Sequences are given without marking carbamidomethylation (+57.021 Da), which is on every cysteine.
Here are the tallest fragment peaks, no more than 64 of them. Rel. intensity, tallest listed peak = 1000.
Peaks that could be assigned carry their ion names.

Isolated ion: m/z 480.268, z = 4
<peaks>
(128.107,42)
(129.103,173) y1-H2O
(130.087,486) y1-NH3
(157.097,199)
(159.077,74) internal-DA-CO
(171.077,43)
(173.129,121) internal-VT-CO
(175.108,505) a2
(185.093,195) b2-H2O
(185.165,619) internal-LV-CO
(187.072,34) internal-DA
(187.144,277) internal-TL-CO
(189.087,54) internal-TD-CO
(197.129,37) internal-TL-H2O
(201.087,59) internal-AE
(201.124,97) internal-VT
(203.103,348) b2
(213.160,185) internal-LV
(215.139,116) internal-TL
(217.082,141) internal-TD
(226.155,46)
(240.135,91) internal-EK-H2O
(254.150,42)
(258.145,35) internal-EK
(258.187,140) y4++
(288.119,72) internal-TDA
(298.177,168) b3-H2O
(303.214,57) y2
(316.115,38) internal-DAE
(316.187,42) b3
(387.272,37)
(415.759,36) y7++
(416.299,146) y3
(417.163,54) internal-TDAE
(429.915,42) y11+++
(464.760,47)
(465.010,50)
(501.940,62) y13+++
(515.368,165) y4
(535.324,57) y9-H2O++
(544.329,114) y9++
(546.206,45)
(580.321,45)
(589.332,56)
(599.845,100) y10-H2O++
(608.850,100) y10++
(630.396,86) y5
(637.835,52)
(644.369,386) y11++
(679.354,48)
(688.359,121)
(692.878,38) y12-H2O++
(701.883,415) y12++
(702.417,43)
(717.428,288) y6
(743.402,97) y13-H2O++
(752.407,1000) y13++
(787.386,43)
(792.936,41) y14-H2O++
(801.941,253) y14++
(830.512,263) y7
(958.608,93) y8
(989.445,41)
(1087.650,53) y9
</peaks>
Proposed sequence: TTLVTDAEEKLSDVLRK (prob. 99%)
Formula: C82H144N22O30; Theoretical neutral mass: 1917.0419 Da; Share of listed intensity explained: 89%; Protein: Aldehyde oxidoreductase (SMUL_2101, A0AA86AMD8); Organism: Sulfurospirillum multivorans; Neutral mass: 1917.043 Da

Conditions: The study's record names Sulfurospirillum multivorans and Sulfurospirillum cavolei NBRC 109482. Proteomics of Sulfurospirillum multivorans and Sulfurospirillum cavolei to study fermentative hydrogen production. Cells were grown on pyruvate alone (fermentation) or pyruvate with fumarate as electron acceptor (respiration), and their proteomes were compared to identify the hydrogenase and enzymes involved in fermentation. The protease here was trypsin. Run on Orbitrap Fusion, fragmented with HCD.